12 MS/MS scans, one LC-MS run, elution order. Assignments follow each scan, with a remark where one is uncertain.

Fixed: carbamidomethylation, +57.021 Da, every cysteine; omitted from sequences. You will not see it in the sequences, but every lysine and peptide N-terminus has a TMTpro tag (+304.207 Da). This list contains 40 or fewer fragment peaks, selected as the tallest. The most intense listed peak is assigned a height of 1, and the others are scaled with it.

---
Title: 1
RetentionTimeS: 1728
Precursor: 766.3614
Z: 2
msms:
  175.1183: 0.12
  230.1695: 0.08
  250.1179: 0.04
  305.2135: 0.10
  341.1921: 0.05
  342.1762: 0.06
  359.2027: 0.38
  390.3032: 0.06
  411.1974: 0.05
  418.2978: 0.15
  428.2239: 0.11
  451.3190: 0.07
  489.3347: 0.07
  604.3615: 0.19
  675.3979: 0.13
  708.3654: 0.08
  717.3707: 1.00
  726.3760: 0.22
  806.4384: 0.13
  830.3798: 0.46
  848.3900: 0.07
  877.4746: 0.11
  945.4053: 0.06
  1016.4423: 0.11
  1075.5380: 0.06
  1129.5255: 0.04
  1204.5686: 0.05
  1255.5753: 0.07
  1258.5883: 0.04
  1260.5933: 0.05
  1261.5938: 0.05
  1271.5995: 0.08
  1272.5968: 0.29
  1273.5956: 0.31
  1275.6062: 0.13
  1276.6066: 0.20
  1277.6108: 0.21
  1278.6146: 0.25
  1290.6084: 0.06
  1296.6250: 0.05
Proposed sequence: LADAMAES[+79.9663]PSR
Match probability: 0.99
Other contenders: none
Peak assignments:
precursor-H3PO4^2+ 717.3707
y8-H3PO4 830.3798
y3 359.2027
b3 604.3615
b1 418.2978
b4 675.3979
b5 806.4384
y1 175.1183
b6 877.4746
y10-H3PO4 1016.4423
y4-H3PO4 428.2239
tag ion 305.2135
b2 489.3347
a1 390.3032
y3-NH3 342.1762
y9-H3PO4 945.4053
b8-H3PO4 1075.5380
y3-H2O 341.1921

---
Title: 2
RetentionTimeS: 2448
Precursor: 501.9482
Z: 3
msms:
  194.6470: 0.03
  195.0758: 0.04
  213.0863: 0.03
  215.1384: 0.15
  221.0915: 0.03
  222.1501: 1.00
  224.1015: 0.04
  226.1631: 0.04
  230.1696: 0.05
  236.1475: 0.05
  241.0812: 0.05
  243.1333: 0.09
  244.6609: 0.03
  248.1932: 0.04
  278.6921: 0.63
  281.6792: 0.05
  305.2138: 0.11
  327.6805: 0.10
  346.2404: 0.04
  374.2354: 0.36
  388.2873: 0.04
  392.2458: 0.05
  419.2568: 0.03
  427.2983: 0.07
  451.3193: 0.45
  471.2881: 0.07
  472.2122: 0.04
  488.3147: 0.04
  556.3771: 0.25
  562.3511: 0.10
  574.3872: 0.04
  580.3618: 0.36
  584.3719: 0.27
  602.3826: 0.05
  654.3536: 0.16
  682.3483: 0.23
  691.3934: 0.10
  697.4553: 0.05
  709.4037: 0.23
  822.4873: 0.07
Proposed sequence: S[+79.9663]PILEEK
Match probability: 0.99
Other contenders: none
Peak assignments:
y1 451.3193
y2 580.3618
b3-H3PO4 584.3719
b3 682.3483
y3 709.4037
a3 654.3536
tag ion 305.2138
y2-H2O 562.3511
y3-H2O 691.3934
y4 822.4873
b2-H3PO4 471.2881
y2-H2O^2+ 281.6792
b4-H3PO4 697.4553
b1 472.2122
y1^2+ 226.1631

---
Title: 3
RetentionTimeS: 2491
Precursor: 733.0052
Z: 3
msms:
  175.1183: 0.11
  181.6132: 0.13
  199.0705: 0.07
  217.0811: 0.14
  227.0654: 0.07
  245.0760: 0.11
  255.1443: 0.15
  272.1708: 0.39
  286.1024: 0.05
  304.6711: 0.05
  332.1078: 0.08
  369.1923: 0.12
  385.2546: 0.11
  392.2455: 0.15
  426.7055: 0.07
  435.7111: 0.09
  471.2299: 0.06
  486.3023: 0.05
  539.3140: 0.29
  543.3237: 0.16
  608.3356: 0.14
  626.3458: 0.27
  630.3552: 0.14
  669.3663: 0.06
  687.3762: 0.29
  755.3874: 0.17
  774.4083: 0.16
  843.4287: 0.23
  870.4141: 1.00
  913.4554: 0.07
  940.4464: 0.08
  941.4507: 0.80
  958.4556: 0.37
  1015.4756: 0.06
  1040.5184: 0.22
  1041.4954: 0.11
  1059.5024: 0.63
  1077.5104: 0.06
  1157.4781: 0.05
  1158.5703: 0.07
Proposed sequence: SFSEDAVTDS[+79.9663]SGSGTLPR
Match probability: 0.95
Other contenders: none
Peak assignments:
b5 870.4141
b6 941.4507
y11-H3PO4 1059.5024
y2 272.1708
y10-H3PO4 958.4556
b2 539.3140
y7 687.3762
b3 626.3458
y9-H3PO4 843.4287
b7 1040.5184
b4 755.3874
y5 543.3237
y8 774.4083
y2-NH3 255.1443
b1 392.2455
y6 630.3552
SE internal 217.0811
b3-H2O 608.3356
ED internal 245.0760
y1 175.1183
y3 385.2546
SED internal 332.1078
y12-H3PO4 1158.5703
a6 913.4554
ED-H2O internal 227.0654
SE-H2O internal 199.0705
y7-H2O 669.3663
y4 486.3023
y11 1157.4781

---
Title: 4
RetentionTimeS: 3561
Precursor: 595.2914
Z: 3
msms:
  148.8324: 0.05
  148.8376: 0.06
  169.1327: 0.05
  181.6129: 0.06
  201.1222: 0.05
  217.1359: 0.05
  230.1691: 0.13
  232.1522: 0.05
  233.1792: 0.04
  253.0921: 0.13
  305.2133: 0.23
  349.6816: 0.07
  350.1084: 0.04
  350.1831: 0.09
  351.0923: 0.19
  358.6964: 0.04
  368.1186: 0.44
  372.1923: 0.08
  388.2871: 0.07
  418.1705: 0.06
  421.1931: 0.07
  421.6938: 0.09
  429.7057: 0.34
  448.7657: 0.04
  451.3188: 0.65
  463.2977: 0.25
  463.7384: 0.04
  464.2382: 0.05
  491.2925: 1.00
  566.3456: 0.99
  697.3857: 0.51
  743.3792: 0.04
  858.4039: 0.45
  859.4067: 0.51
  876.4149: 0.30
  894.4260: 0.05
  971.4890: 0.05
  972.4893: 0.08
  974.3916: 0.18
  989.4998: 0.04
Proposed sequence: WS[+79.9663]SNDLMDK
Match probability: 0.55
Other contenders: WSS[+79.9663]NDLMDK - 0.45
Peak assignments, taking the likeliest candidate:
b1 491.2925
y2 566.3456
y1 451.3188
y3 697.3857
b5-H3PO4 876.4149
a1 463.2977
tag ion 305.2133
b5 974.3916
b6-H3PO4 989.4998

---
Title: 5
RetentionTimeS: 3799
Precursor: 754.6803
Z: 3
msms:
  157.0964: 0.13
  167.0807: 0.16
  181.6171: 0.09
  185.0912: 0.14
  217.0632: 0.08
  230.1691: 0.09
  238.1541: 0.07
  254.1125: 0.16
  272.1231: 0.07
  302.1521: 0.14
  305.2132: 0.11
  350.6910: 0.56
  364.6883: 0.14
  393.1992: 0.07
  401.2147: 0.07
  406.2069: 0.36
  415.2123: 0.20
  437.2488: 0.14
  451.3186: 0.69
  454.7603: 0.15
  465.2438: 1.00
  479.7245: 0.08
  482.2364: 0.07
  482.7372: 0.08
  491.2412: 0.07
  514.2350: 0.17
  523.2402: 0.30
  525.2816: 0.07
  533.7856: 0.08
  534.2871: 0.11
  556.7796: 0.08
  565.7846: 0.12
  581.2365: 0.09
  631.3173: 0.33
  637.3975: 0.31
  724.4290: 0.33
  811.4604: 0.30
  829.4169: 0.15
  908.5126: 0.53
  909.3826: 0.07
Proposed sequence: CPS[+79.9663]PTM[+15.9949]S[+79.9663]LPSSWK
Match probability: 0.95
Other contenders: none
Peak assignments:
b1 465.2438
y1 451.3186
y5 908.5126
b3-H3PO4 631.3173
y3 724.4290
y2 637.3975
y4 811.4604
PSS-H2O internal 254.1125
PS-H2O internal 167.0807
b5-H3PO4 829.4169
y5^2+ 454.7603
PS internal 185.0912
a1 437.2488
PS-CO internal 157.0964
tag ion 305.2132
b5-H2O 909.3826
PSS internal 272.1231

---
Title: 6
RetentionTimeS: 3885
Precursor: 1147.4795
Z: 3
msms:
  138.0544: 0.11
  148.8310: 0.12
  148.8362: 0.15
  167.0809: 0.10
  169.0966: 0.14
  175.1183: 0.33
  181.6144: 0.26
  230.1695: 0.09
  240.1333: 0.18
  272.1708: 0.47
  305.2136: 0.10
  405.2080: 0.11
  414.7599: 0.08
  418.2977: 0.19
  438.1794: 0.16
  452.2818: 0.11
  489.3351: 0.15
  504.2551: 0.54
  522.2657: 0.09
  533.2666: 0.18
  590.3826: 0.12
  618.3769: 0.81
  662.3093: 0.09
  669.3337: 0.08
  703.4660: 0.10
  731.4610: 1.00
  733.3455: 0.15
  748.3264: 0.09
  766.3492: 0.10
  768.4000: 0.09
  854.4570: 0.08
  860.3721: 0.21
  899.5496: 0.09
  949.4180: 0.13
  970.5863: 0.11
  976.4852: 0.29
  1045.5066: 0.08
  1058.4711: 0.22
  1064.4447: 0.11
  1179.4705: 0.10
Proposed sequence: FCGVNETENEDNTNRDS[+79.9663]PIFDYS[+79.9663]PR
Match probability: 0.70
Other contenders: FCGVNET[+79.9663]ENEDNTNRDSPIFDYS[+79.9663]PR - 0.15; FCGVNETENEDNT[+79.9663]NRDSPIFDYS[+79.9663]PR - 0.05
Peak assignments, taking the likeliest candidate:
y4-H3PO4 504.2551
y2 272.1708
y1 175.1183
y8-H3PO4 976.4852
b1 452.2818
y6-H3PO4 766.3492
tag ion 305.2136
b4 768.4000
b3 669.3337

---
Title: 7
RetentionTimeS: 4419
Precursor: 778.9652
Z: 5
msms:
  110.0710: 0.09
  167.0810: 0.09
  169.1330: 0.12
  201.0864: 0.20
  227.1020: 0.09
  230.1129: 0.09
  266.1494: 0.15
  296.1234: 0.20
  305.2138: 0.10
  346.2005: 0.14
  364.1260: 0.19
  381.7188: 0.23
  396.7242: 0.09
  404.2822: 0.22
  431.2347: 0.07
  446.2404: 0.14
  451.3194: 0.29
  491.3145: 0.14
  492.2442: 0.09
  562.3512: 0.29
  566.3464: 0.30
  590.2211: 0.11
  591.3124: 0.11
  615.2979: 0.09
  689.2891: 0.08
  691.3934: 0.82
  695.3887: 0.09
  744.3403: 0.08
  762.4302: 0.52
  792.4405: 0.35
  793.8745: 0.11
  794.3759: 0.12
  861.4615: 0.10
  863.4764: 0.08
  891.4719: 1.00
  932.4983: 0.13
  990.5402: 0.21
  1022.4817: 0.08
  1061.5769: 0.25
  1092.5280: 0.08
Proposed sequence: VSAEAEVAPVS[+79.9663]PEVTQEVVEEHCAS[+79.9663]PEDK
Match probability: 0.95
Other contenders: none
Peak assignments:
b6 891.4719
b4 691.3934
b5 762.4302
y4 792.4405
y2 566.3464
y1 451.3194
b3 562.3512
b8 1061.5769
b1 404.2822
b7 990.5402
AE internal 201.0864
PVS[+79.9663] internal 364.1260
b2 491.3145
y6-H3PO4 932.4983
y11-H3PO4^2+ isotope 794.3759
y11-H3PO4^2+ 793.8745
PVS[+79.9663]PE internal 590.2211
tag ion 305.2138
y5-H3PO4 861.4615
y3 695.3887
PE internal 227.1020
TQ internal 230.1129
y8-H3PO4^2+ 615.2979
H immonium 110.0710
y4^2+ 396.7242
PVS[+79.9663]PEV internal 689.2891
y10-H3PO4^2+ 744.3403
y15-H3PO4^2+ 1022.4817
y7-H3PO4 1092.5280
a6 863.4764
y5-H3PO4^2+ 431.2347

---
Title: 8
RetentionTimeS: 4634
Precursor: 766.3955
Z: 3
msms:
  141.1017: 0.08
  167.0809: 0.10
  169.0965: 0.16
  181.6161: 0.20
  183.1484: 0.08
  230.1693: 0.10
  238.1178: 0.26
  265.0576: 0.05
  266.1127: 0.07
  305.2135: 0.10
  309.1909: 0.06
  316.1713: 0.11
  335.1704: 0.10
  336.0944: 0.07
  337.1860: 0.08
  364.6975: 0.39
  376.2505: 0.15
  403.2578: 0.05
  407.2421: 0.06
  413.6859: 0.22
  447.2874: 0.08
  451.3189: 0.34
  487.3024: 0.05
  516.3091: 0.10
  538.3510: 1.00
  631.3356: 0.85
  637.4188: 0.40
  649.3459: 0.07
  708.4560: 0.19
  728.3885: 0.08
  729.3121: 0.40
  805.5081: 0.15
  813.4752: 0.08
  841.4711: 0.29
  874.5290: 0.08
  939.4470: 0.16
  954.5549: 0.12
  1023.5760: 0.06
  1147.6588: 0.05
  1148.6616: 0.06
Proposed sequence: AAS[+79.9663]DPLLSSVS[+79.9663]PAVSK
Match probability: 0.95
Other contenders: none
Peak assignments:
y2 538.3510
b4-H3PO4 631.3356
y3 637.4188
b4 729.3121
y1 451.3189
b6-H3PO4 841.4711
y4 708.4560
PA internal 169.0965
b6 939.4470
b1 376.2505
y5 805.5081
b7-H3PO4 954.5549
b3-H3PO4 516.3091
tag ion 305.2135
b2 447.2874
PA-CO internal 141.1017
y6-H3PO4 874.5290
b5-H3PO4 728.3885
S[+79.9663]PA internal 336.0944
y9-H3PO4 isotope 1148.6616
y7-H3PO4^2+ 487.3024
S[+79.9663]P internal 265.0576
y9-H3PO4 1147.6588
y5^2+ 403.2578

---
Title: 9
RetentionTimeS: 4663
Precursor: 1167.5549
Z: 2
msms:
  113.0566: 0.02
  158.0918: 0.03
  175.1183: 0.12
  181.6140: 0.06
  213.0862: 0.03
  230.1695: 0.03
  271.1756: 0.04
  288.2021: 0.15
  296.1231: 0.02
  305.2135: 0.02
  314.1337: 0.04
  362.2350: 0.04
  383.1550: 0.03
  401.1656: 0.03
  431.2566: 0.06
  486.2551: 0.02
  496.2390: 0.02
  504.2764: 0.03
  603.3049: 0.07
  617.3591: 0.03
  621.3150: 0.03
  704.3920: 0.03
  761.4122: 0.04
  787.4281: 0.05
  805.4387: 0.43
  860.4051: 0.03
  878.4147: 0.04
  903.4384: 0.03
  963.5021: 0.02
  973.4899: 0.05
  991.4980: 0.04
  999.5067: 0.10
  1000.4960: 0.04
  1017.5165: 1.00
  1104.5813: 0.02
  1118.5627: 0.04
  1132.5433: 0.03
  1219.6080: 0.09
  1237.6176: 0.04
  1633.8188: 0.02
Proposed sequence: GS[+79.9663]GDTSSLIDPDTSLSELR
Match probability: 0.85
Other contenders: none
Peak assignments:
y9 1017.5165
y7 805.4387
y2 288.2021
y1 175.1183
y9-H2O 999.5067
b10-H3PO4 1219.6080
b4-H3PO4 603.3049
b2-H3PO4 431.2566
y7-H2O 787.4281
b7-H3PO4 878.4147
PDT internal 314.1337
precursor-H3PO4^2+ 1118.5627
y9-NH3 1000.4960
b8-H3PO4 991.4980
b1 362.2350
y2-NH3 271.1756
DP internal 213.0862
y6 704.3920
y10 1132.5433
y17^2+ 903.4384
y5 617.3591
PDTS internal 401.1656
y4 504.2764
y1-NH3 158.0918
tag ion 305.2135
y15 1633.8188
b9-H3PO4 1104.5813
PDT-H2O internal 296.1231

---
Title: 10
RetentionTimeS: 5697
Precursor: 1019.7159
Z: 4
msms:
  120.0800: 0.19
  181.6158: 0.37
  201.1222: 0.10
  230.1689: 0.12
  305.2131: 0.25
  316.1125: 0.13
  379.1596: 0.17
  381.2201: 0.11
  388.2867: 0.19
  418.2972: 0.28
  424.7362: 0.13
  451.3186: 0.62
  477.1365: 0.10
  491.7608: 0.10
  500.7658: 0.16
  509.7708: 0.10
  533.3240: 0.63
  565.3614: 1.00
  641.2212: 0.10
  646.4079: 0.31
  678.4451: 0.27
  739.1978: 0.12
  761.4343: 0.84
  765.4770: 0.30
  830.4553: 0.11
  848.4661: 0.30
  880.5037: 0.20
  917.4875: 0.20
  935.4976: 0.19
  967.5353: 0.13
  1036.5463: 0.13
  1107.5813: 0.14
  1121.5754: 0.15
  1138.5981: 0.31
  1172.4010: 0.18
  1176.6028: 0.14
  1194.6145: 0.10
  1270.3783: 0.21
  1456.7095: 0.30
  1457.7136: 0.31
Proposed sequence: LDLDSSTASFDPPS[+79.9663]DM[+15.9949]DSEAEDLVGNSDSLNK
Match probability: 0.50
Other contenders: LDLDSSTASFDPPSDM[+15.9949]DS[+79.9663]EAEDLVGNSDSLNK - 0.50
Peak assignments, taking the likeliest candidate:
y2 565.3614
b4 761.4343
b2 533.3240
y1 451.3186
b3 646.4079
b11 isotope 1457.7136
y8 1138.5981
y4 765.4770
b5 848.4661
b11 1456.7095
b1 418.2972
y3 678.4451
tag ion 305.2131
b6-H2O 917.4875
y5 880.5037
F immonium 120.0800
b6 935.4976
y8-NH3 1121.5754
b9-H2O 1176.6028
b8 1107.5813
AED internal 316.1125
y6 967.5353
b7 1036.5463
PPS[+79.9663]DM[+15.9949]D internal 739.1978
b5-H2O 830.4553
b9 1194.6145
DPPS[+79.9663] internal 477.1365
SL internal 201.1222

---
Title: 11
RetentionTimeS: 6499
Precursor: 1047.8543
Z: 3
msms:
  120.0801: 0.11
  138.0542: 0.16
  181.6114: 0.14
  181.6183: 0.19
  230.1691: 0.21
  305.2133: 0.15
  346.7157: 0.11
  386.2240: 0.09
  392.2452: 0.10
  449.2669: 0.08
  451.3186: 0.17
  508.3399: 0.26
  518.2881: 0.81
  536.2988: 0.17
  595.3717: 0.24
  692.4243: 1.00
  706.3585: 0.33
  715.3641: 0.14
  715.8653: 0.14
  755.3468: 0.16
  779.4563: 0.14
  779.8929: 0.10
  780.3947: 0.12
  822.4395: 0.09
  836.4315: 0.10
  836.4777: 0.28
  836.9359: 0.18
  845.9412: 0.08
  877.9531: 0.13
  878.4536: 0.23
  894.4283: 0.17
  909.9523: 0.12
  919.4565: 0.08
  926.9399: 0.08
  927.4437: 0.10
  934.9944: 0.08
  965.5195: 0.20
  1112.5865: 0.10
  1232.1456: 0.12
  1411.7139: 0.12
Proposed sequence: SGS[+79.9663]PRPTEPTDFLM[+15.9949]LFEGSPSGK
Match probability: 0.95
Other contenders: none
Peak assignments:
y4 692.4243
b3-H3PO4 518.2881
b11-H3PO4^2+ 706.3585
y6 836.4777
y2 508.3399
y3 595.3717
y7 965.5195
b13-H3PO4^2+ isotope 836.9359
y1 451.3186
b11^2+ 755.3468
tag ion 305.2133
y5 779.4563
b11-H3PO4 1411.7139
b12-H3PO4^2+ isotope 780.3947
b14-H3PO4^2+ 909.9523
F immonium 120.0801
y4^2+ 346.7157
b12-H3PO4^2+ 779.8929
b1 392.2452
y8 1112.5865
b13-H3PO4^2+ 836.4315
b5-H3PO4^2+ 386.2240
b2 449.2669

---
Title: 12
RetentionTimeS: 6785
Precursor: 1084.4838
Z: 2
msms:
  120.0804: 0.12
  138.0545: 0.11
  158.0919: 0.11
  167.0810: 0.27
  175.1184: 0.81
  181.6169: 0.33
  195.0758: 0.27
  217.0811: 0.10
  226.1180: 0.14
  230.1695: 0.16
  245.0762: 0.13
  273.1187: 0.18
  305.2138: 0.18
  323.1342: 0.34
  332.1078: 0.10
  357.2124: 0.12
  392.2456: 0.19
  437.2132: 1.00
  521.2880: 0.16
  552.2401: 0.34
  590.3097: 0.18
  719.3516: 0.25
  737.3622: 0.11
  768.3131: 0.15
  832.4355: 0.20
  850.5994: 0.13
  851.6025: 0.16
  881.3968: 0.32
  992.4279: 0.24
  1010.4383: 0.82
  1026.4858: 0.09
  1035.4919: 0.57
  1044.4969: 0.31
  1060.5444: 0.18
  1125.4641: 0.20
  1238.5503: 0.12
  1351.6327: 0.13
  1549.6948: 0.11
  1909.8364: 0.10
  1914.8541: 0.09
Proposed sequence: SES[+79.9663]ELIDELSEDFDR
Match probability: 0.99
Other contenders: none
Peak assignments:
y3 437.2132
y8 1010.4383
y1 175.1184
precursor-H3PO4^2+ 1035.4919
y4 552.2401
y7 881.3968
b4-H3PO4 719.3516
y8-H2O 992.4279
b5-H3PO4 832.4355
y9 1125.4641
b1 392.2456
b7-H3PO4 1060.5444
b3-H3PO4 590.3097
tag ion 305.2138
y2-NH3 273.1187
b2 521.2880
y6 768.3131
y11 1351.6327
DE internal 245.0762
y10 1238.5503
F immonium 120.0804
y13-H3PO4 1549.6948
y1-NH3 158.0919
SED internal 332.1078
SE internal 217.0811

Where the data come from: The sample material stems from Homo sapiens. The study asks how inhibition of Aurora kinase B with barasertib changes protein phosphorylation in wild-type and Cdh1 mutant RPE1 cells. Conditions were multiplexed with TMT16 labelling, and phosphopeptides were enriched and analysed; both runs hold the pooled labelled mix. The sample: strain: RPE1; material: cells; tmt mix: wild type and Cdh1 mutant, barasertib and untreated. The digest was prepared with trypsin. Acquisition details: instrument Orbitrap Eclipse, fragmentation HCD.